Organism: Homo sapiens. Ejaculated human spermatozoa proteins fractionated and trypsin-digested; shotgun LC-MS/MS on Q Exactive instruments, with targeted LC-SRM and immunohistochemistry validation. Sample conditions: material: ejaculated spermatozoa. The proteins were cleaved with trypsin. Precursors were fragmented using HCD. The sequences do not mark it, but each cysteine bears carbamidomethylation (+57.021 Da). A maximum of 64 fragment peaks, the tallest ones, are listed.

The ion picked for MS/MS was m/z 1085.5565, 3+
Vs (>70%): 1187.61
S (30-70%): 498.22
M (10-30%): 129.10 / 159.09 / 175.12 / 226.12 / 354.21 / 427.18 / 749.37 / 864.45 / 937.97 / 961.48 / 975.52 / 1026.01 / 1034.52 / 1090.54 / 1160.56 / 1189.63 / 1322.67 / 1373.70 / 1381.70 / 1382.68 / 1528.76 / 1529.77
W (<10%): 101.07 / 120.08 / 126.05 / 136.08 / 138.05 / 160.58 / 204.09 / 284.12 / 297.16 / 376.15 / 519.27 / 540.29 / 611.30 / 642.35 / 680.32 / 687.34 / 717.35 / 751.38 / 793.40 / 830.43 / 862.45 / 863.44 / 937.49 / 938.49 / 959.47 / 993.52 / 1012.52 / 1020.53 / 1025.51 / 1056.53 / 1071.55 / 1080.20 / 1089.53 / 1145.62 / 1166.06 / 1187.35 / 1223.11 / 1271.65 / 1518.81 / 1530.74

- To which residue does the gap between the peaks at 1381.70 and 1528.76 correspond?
  Between the peaks lies a gap of 147.06, matching phenylalanine (F), for which the residue mass is 147.07.

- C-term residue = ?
  Arginine, written R.

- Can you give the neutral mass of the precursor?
  The expression (m/z − 1.00728) × 3 evaluates to 3253.648 Da.

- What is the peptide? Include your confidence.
  [-17.0265]-QLSDAISIIGREDFPQKWPDLLTEMVNR
Certainty: high, 99%

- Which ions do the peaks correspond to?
  101.07	immonium Q
120.08	immonium F
159.09	immonium W
175.12	y1
226.12	PQ internal
354.21	PQK internal
427.18	b4
498.22	b5
519.27	y4
540.29	PQKW internal
611.30	b6
680.32	b7-H2O
687.34	y11^2
749.37	y6
793.40	b8-H2O
862.45	y7
937.49	y15^2
975.52	y8
1025.51	b18-H2O^2
1026.01	b18-NH3^2
1034.52	b18^2
1090.54	y9
1166.06	y19^2
1187.61	y10
1322.67	y22^2
1373.70	y11
1381.70	b13
1528.76	b14
1529.77	b14 M+1

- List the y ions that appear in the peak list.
  y1, y4, y6, y7, y8, y9, y10, y11, y15, y19 and y22.

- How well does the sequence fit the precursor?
  The m/z should be 1085.5553 in theory, so the error is +1.1 ppm.